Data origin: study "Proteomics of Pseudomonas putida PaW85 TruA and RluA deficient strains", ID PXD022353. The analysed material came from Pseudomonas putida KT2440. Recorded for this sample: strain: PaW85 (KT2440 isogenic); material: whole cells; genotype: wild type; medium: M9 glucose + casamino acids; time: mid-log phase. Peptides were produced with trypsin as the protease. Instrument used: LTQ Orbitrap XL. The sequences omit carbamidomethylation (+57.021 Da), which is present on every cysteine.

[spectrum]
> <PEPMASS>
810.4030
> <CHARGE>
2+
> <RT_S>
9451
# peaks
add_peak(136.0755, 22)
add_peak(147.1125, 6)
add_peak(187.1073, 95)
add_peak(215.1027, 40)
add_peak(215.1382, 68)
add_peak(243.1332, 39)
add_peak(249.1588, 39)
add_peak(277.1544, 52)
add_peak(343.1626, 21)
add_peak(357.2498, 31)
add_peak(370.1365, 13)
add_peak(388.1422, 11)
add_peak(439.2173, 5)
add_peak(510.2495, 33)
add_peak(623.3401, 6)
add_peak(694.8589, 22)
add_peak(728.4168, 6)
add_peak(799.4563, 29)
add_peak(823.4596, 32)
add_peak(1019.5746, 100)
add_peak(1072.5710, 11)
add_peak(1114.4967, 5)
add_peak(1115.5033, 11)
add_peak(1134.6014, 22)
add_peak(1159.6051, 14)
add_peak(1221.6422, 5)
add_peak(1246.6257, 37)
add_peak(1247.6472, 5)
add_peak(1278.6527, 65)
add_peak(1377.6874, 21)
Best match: EIMSSCLALEEPLK (high, 99%)
PTMs: only the fixed ones; Formula: C69H118N16O24S2; Backbone bonds with an ion: 8 of 13; Measured neutral mass: 1618.791 Da
Explained peaks:
- y1, 147.1125
- a2, 215.1382
- b2, 243.1332
- y3, 357.2498
- y6, 728.4168
- y7, 799.4563
- y9, 1072.5710
- y10, 1159.6051
- y11, 1246.6257
- y12, 1377.6874